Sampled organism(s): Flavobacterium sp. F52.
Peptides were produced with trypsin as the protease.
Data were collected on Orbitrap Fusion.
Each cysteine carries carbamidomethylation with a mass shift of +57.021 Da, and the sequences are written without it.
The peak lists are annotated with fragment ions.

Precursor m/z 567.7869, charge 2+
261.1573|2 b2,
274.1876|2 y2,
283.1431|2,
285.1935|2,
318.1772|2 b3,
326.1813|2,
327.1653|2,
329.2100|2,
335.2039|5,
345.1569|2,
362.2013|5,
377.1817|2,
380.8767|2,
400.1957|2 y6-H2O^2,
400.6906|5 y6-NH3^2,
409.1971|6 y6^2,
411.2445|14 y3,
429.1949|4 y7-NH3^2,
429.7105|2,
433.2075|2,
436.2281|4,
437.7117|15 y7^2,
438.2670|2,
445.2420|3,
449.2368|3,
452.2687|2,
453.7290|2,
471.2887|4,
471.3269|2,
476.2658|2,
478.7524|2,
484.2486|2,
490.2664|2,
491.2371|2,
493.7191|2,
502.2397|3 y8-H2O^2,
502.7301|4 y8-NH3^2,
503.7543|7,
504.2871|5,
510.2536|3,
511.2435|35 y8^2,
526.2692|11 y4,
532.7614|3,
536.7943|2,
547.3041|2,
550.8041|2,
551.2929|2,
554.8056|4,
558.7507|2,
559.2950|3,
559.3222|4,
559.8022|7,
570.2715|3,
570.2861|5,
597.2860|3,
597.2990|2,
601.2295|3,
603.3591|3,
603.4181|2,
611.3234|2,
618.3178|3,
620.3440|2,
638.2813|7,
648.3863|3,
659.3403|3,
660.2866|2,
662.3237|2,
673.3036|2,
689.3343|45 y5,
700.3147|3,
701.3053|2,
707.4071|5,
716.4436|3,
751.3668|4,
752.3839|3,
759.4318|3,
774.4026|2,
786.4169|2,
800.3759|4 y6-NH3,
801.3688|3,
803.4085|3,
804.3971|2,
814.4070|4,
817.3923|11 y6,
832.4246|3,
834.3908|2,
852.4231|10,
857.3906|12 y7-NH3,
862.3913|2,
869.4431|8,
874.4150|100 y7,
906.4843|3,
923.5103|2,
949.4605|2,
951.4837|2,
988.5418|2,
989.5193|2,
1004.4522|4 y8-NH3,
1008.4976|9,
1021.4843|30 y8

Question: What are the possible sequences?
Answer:
1. IFGQYDHVR (secure, 99%)

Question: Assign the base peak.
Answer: You are looking at y7 at m/z 874.4150, which corresponds to the last 7 residues (GQYDHVR), charge 1+.

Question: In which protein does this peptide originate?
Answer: Class I SAM-dependent methyltransferase (UN65_07195, A0AAI8CHP6, Flavobacterium columnare), residues 201 to 209 (shared; other genes: 5).